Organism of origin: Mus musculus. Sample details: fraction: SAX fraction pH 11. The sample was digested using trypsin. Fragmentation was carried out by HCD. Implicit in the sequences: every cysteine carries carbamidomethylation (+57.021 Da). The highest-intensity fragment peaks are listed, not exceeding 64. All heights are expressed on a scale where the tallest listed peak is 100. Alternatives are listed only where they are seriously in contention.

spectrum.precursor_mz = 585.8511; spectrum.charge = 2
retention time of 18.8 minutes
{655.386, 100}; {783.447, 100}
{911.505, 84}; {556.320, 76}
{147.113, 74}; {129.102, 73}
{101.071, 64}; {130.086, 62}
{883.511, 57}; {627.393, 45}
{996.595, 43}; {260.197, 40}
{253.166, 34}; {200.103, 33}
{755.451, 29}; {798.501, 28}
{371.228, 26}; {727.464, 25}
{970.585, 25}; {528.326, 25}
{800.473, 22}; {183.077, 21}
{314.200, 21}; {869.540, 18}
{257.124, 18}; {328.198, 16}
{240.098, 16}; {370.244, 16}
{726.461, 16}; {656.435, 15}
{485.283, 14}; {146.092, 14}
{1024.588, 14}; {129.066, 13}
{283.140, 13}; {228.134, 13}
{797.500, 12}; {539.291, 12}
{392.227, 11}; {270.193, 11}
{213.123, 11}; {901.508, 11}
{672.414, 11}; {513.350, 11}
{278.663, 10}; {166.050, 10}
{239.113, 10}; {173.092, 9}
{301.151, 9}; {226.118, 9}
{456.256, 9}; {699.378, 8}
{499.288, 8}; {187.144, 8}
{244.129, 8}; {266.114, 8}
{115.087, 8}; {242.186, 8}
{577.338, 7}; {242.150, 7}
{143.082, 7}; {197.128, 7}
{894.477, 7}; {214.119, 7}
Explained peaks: 147.113: y(1), 260.197: y(2), 901.508: y(8), 270.193: b(2), 485.283: b(4), 556.320: b(5), 278.663: b(5)(2+), 655.386: b(6), 328.198: b(6)(2+), 783.447: b(7), 392.227: b(7)(2+), 911.505: b(8), 456.256: b(8)(2+), 1024.588: b(9), 129.102: y(1)-H2O, 130.086: y(1)-NH3, 242.186: y(2)-H2O, 370.244: y(3)-H2O, 371.228: y(3)-NH3, 499.288: y(4)-NH3, 253.166: b(2)-NH3, 539.291: b(5)-NH3, 894.477: b(8)-NH3, 528.326: a(5), 627.393: a(6), 755.451: a(7), 883.511: a(8), 996.595: a(9), 577.338: precursor-NH3(2+), 200.103: int. QA, 228.134: int. VQ, 242.150: int. QL, 257.124: int. QQ, 101.071: immonium Q
Possible peptides: {"IRSQAVQQLK": "99%"}
Modifications: none
Elemental formula: C50H91N17O15
Calculated mass: 1169.6881 Da
Error: -0.3 ppm
Intensity explained: 74%
Bond coverage: 7 of 9
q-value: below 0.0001
Organism: Mus musculus
Precursor neutral mass: 1169.688 Da
Stretches of unproven order: I1-R2, S3-Q4